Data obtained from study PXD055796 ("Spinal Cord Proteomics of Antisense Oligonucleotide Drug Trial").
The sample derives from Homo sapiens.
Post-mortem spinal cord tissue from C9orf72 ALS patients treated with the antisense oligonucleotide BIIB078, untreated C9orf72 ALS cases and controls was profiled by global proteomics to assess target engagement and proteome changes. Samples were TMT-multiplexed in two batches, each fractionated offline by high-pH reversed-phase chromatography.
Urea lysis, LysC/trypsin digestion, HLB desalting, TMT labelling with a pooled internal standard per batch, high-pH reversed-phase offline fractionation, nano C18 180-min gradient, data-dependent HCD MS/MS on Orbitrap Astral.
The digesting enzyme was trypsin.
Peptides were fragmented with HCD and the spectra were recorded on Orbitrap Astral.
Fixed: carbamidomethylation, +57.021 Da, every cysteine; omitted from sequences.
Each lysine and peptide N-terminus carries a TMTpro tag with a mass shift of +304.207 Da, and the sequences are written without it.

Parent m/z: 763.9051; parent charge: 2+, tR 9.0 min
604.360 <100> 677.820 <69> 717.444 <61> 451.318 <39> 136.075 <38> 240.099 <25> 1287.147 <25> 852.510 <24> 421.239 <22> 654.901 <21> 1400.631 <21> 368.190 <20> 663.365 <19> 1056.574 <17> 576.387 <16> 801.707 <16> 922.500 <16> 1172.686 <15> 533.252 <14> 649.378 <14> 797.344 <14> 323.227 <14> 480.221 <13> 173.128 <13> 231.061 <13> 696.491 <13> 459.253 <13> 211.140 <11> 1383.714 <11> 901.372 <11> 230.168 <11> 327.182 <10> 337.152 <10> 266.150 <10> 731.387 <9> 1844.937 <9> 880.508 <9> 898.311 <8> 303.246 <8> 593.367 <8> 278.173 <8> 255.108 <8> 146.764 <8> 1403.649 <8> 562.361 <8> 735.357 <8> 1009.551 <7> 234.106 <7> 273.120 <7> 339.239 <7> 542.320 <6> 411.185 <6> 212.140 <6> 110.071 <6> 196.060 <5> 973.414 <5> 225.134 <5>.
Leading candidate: AIDIYEQVGTN
Assignment confidence: confident
Next best: none found
PTMs: only the fixed ones | Formula: C61[13C]7H108N14[15N]2O23 | Precursor mass error: +0.5 ppm | Matched intensity: 27% | Backbone bonds with an ion: 5 of 10 | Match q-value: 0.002 | Protein match: Alpha-soluble NSF attachment protein (NAPA, P54920) | Measured neutral mass: 1525.796 Da | Peptide ends: one end was not made by the enzyme
Peak identities: 136.075: imm Y, 234.106: y2, 273.120: y3-H2O, 604.360: b3, 717.444: b4, 852.510: a5, 880.508: b5, 1009.551: b6